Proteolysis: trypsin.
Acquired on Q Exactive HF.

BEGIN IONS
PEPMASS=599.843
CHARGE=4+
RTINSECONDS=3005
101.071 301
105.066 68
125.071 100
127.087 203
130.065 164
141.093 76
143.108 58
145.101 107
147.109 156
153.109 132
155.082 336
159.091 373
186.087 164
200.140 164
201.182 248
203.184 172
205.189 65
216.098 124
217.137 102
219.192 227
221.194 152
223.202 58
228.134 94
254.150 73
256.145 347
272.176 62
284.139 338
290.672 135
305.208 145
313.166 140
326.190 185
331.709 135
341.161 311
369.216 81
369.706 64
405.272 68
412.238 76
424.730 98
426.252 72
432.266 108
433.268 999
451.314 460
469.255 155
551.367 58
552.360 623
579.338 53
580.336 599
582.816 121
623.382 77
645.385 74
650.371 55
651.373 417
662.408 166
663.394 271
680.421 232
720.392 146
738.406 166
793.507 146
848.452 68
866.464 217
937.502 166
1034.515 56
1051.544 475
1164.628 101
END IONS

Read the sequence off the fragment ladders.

The precursor ion (m/z 599.843, charge 4+) has a neutral mass of 2395.343 Da.

Start at 19.018 (water plus a proton) and follow the y series from the C-terminus:
y1 451.314: +432.296 = K(+304.21)
y2 552.360: +101.046 = T
y3 680.421: +128.061 = Q
y4 793.507: +113.086 = L/I
Going from the last y ion to the whole peptide (MH+): 1602.84 = a gap, left open

b ladder, starting at 1.007 for a proton, read from the N-terminus:
b1 433.268: +432.261 = Q with the terminal +304.21
b2 580.336: +147.068 = F
b3 651.373: +71.037 = A
b4 738.406: +87.033 = S
b5 866.464: +128.058 = Q
b6 937.502: +71.038 = A
b7 1051.544: +114.042 = N
b8 1164.628: +113.084 = L/I

b 1164.628 plus y 793.507 differs from the neutral mass plus two protons by 439.22 = a gap, left open

Combined: (+304.21)-QFASQANL[439.22]LQTK(+304.21). These steps give only the mass of each gap. Each L may be isoleucine.

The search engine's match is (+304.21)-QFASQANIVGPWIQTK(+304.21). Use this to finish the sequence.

Gap 439.22 -> VGPW (439.222)
Total: 2395.347 Da calculated, 2395.343 Da from the precursor.

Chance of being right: 0.99
What each peak is: 101.071 imm. Q, 127.087 internal GP-CO, 155.082 internal GP, 159.091 imm. W, 186.087 internal AN, 200.140 internal NI-CO, 216.098 internal SQ, 228.134 internal NI, 254.150 internal VGP, 256.145 internal PW-CO, 284.139 internal PW, 331.709 y3-H2O++, 341.161 internal GPW, 405.272 a1, 433.268 b1, 451.314 y1, 552.360 y2, 580.336 b2, 623.382 a3, 651.373 b3, 662.408 y3-H2O, 663.394 y3-NH3, 680.421 y3, 720.392 b4-H2O, 738.406 b4, 793.507 y4, 848.452 b5-H2O, 866.464 b5, 937.502 b6, 1034.515 b7-NH3, 1051.544 b7, 1164.628 b8